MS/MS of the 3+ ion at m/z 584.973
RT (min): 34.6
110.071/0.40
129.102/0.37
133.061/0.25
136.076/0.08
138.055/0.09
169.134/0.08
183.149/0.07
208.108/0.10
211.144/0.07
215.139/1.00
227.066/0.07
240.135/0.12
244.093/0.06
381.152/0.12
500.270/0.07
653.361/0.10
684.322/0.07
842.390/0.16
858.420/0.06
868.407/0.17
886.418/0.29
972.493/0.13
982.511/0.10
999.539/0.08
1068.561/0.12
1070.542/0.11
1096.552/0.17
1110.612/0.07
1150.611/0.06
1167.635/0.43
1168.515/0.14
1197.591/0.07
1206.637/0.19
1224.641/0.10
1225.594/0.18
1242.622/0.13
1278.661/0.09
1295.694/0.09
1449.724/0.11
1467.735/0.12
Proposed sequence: DQHFRTTPLEKNAPV
Assignment confidence: firm
PTMs: none
Share of listed intensity explained: 51%
Bonds covered: 8 of 14
Taxon: Homo sapiens
Labelled peaks:
110.071,H immonium
183.149,internal PL-CO
211.144,internal PL
215.139,y2
227.066,b2-NH3
244.093,b2
381.152,b3
653.361,internal PLEKNA
684.322,b5
858.420,a7
868.407,b7-H2O
886.418,b7
1068.561,a9
1096.552,b9
1225.594,b10
1449.724,b12-H2O
1467.735,b12

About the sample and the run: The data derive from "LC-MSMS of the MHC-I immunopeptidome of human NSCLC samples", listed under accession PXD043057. The sample under study is from Homo sapiens. Sample conditions: material: lung tumor tissue; clinical group: non-small cell lung carcinoma; extract: MHC class I immunoprecipitation (W6/32), eluted peptides. No protease was used to prepare these peptides. MS/MS acquired on orbitrap.